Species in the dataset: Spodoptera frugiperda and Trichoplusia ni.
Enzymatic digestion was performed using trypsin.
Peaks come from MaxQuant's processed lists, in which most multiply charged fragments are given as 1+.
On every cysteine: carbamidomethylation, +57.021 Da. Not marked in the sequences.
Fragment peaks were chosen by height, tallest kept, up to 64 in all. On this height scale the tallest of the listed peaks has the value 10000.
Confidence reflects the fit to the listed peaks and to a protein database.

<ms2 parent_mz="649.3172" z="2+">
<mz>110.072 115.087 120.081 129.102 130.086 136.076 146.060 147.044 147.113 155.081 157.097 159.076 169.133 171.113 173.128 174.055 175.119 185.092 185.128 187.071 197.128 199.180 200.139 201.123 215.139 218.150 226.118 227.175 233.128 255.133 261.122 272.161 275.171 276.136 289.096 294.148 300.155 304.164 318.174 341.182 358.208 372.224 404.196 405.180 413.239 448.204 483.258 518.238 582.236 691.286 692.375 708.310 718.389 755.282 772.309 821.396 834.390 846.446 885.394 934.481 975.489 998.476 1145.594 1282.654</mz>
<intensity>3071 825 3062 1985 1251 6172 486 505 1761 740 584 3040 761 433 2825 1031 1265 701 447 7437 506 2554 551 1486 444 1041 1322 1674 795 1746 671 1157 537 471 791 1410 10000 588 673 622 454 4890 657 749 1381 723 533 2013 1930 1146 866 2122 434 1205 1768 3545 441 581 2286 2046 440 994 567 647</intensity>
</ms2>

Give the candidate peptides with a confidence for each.
DALLLW(+3.99)CQM(+15.99)K - 90%

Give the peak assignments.
300.16  b3
187.07  b2
821.40  y6-64
159.08  a2
885.39  y6
708.31  y5-64
934.48  y7-64
518.24  y4-64
129.10  y1-18
582.24  y4
772.31  y5
147.11  y1
294.15  y2
413.24  b4
130.09  y1-17
755.28  y5-17
272.16  a3
998.48  y7
405.18  y3-17
404.20  y3-18
276.14  y2-18
358.21  y3-64